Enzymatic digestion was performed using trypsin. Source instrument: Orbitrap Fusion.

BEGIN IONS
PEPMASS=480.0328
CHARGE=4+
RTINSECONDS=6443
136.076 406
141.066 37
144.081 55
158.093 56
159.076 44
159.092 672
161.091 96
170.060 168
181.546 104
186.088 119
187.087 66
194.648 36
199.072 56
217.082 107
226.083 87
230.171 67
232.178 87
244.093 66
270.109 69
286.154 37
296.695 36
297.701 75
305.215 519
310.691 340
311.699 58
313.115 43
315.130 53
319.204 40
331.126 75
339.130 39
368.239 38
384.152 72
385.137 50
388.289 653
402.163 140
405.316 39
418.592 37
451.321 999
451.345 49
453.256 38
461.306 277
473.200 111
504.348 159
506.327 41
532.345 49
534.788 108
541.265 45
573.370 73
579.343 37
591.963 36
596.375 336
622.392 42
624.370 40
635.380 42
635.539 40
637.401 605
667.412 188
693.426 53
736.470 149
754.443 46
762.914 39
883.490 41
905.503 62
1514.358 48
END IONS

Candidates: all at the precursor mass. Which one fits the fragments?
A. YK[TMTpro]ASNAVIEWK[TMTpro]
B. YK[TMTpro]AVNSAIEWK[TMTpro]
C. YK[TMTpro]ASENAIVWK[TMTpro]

Answer C: YK[TMTpro]ASENAIVWK[TMTpro].

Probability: 99%
Marked peaks: 136.076 immonium Y; 141.066 internal-AS-H2O; 158.093 internal-NA-CO; 159.076 internal-AS; 159.092 immonium W; 186.088 internal-NA; 199.072 internal-SE-H2O; 217.082 internal-SE; 226.083 internal-EN-H2O; 244.093 internal-EN; 286.154 internal-VW; 305.215 intact tag; 310.691 y2-NH3++; 313.115 internal-SEN-H2O; 315.130 internal-ENA; 319.204 y2++; 331.126 internal-SEN; 402.163 internal-ASEN; 451.321 y1; 504.348 internal-K[TMTpro]A; 534.788 b7++; 579.343 b2-NH3; 596.375 b2; 637.401 y2; 667.412 b3; 736.470 y3; 754.443 b4; 883.490 b5